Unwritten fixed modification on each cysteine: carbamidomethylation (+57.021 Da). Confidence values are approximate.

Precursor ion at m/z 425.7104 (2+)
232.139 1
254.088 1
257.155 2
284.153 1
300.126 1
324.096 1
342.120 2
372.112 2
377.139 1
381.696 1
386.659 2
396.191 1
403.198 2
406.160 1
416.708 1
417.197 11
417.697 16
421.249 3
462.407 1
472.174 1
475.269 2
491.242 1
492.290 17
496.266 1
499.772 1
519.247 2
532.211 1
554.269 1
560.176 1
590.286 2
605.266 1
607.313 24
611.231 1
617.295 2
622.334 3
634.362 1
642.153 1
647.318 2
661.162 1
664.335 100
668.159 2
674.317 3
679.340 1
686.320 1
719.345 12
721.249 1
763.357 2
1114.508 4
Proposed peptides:
1. WGDAFVR [0.95]
Elemental formula: C40H55N11O10 | Monoisotopic mass: 849.4133 Da | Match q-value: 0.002 | Source protein: U6 snRNA-associated Sm-like protein LSm6 (PDIGIT_LOCUS14774, A0A9W4UT51)
Peak identities:
232.139 1 n/a
254.088 1 n/a
257.155 2 n/a
284.153 1 n/a
300.126 1 n/a
324.096 1 n/a
342.120 2 n/a
372.112 2 n/a
377.139 1 n/a
381.696 1 n/a
386.659 2 n/a
396.191 1 n/a
403.198 2 n/a
406.160 1 n/a
416.708 1 parent-H2O^2
417.197 11 parent-NH3^2
417.697 16 n/a
421.249 3 y3
462.407 1 n/a
472.174 1 n/a
475.269 2 y4-NH3
491.242 1 n/a
492.290 17 y4
496.266 1 n/a
499.772 1 n/a
519.247 2 n/a
532.211 1 n/a
554.269 1 n/a
560.176 1 n/a
590.286 2 y5-NH3
605.266 1 n/a
607.313 24 y5
611.231 1 n/a
617.295 2 n/a
622.334 3 n/a
634.362 1 n/a
642.153 1 n/a
647.318 2 y6-NH3
661.162 1 n/a
664.335 100 y6
668.159 2 n/a
674.317 3 n/a
679.340 1 n/a
686.320 1 n/a
719.345 12 n/a
721.249 1 n/a
763.357 2 n/a
1114.508 4 n/a

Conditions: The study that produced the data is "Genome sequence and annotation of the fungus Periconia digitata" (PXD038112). The sample was taken from Periconia digitata. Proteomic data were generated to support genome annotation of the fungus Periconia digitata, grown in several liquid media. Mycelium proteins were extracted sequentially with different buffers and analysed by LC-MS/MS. The proteins underwent trypsin digestion. Acquired on timsTOF Pro.